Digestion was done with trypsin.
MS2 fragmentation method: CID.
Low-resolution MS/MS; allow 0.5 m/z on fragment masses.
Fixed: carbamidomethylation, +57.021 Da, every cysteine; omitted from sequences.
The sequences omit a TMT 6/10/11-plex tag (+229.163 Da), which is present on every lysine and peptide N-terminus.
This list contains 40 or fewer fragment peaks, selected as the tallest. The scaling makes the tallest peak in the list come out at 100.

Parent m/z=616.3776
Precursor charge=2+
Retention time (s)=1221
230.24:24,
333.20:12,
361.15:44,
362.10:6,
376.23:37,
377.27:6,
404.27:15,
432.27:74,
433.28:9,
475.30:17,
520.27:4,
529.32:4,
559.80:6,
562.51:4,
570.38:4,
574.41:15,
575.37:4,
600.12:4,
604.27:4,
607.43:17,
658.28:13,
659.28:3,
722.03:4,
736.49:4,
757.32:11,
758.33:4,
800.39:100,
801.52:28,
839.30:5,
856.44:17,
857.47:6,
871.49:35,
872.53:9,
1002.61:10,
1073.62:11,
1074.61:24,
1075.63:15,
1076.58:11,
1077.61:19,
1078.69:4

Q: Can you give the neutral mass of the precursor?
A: Evaluating 2 × (m/z − 1.00728) gives 1230.741 Da.

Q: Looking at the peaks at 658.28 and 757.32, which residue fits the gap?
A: It works out to 99.04, which fits valine (V) (residue mass 99.07).

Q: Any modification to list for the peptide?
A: No modification to report.

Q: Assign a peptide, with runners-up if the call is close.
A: MAPEVVK (prob. 0.99)

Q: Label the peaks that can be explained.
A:
333.20: a1
361.15: b1
362.10: b1 isotope
376.23: y1
377.27: y1 isotope
404.27: a2
432.27: b2
433.28: b2 isotope
475.30: y2
529.32: b3
574.41: y3
575.37: y3 isotope
607.43: precursor-H2O^2+
658.28: b4
659.28: b4 isotope
757.32: b5
758.33: b5 isotope
800.39: y5
801.52: y5 isotope
856.44: b6
857.47: b6 isotope
871.49: y6
872.53: y6 isotope

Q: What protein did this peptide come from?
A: Peripheral plasma membrane protein CASK (CASK, O14936), residues 186 to 192 (not unique: other genes encoding it, 1).

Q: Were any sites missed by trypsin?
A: None present.

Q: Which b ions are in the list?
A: b1, b2, b3, b4, b5 and b6.

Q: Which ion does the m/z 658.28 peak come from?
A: m/z 658.28 corresponds to b4, i.e. the first 4 residues (MAPE), charge 1+.